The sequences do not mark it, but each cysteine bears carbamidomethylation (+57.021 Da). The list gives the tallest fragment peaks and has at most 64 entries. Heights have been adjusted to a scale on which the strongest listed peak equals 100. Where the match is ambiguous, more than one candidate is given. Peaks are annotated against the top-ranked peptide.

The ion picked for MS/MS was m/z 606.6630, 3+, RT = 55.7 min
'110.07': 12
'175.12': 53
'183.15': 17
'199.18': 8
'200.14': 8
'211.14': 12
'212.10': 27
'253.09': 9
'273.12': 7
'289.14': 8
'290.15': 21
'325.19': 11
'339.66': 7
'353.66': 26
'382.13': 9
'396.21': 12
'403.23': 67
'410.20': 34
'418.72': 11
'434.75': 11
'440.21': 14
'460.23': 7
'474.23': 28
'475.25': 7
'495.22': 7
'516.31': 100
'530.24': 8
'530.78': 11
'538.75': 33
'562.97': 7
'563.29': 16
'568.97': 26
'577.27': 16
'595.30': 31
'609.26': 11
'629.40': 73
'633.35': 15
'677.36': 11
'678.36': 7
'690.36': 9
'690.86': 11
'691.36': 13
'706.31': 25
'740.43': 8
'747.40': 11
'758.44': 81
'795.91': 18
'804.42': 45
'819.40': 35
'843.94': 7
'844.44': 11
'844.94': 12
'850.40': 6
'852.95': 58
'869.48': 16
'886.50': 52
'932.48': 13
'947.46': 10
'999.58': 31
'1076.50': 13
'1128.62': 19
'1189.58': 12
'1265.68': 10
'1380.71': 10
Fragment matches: imm(H) at 110.07, y1 at 175.12, a2 at 183.15, b2 at 211.14, int PN at 212.10, int DH at 253.09, y2-NH3 at 273.12, y2 at 290.15, b3 at 325.19, int DHE at 382.13, y3 at 403.23, b7²⁺ at 410.20, y7-H2O²⁺ at 434.75, int PNID at 440.21, int IDHE at 495.22, y4 at 516.31, b9²⁺ at 530.78, y14³⁺ at 568.97, int PNIDH at 577.27, b10²⁺ at 595.30, y5 at 629.40, y10²⁺ at 633.35, b6 at 690.36, y11²⁺ at 690.86, y11²⁺ isotope at 691.36, int PNIDHE at 706.31, y6-H2O at 740.43, y12²⁺ at 747.40, y6 at 758.44, y13-NH3²⁺ at 795.91, y13²⁺ at 804.42, b7 at 819.40, y14-H2O²⁺ at 843.94, y14-NH3²⁺ at 844.44, y14-NH3²⁺ isotope at 844.94, y14²⁺ at 852.95, y7-NH3 at 869.48, y7 at 886.50, b8 at 932.48, y8 at 999.58, y9 at 1128.62, b10 at 1189.58, y10 at 1265.68, y11 at 1380.71
Suggested sequence: LPNIDHELQELLIDR
P(correct): 0.99
PTMs: none
Monoisotopic mass: 1816.9683 Da
Precursor mass error: -0.6 ppm
Share of listed intensity explained: 82%
Backbone bonds with an ion: 14 of 14
Precursor neutral mass: 1816.967 Da
Stretches of unproven order: none

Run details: Biological source: Homo sapiens. Tandem mass spectra were obtained by HCD.